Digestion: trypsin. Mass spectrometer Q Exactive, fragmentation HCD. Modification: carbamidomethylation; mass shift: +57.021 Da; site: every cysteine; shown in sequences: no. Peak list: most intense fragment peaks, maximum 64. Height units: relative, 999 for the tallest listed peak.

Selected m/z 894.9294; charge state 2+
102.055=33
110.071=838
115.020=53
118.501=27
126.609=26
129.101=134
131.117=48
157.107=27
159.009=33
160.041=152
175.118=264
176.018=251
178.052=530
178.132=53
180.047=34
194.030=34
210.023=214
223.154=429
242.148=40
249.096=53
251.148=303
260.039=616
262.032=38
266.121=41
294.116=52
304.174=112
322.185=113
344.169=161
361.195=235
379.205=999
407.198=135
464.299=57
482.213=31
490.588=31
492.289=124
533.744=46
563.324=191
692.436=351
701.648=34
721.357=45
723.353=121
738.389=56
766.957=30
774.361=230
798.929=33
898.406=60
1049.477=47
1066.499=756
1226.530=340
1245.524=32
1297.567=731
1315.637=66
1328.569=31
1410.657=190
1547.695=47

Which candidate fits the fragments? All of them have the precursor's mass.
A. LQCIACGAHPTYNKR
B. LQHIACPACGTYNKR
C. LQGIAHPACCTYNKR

Candidate B.

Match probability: 0.99
What each peak is: 175.118 y1 +R; 738.389 y6; 898.406 y7 +C; 1066.499 y9 +PA; 1226.530 y10 +C; 1297.567 y11 +A; 1410.657 y12 +I; 1547.695 y13 +H; 774.361 y13^2; 242.148 b2 +LQ; 379.205 b3 +H; 492.289 b4 +I; 563.324 b5 +A; 723.353 b6 +C; 157.107 y1-H2O; 721.357 y6-NH3; 1049.477 y9-NH3; 361.195 b3-H2O; 223.154 int. HI-CO; 251.148 int. HI; 266.121 int. QH; 322.185 int. HIA; 482.213 int. HIAC; 110.071 imm. H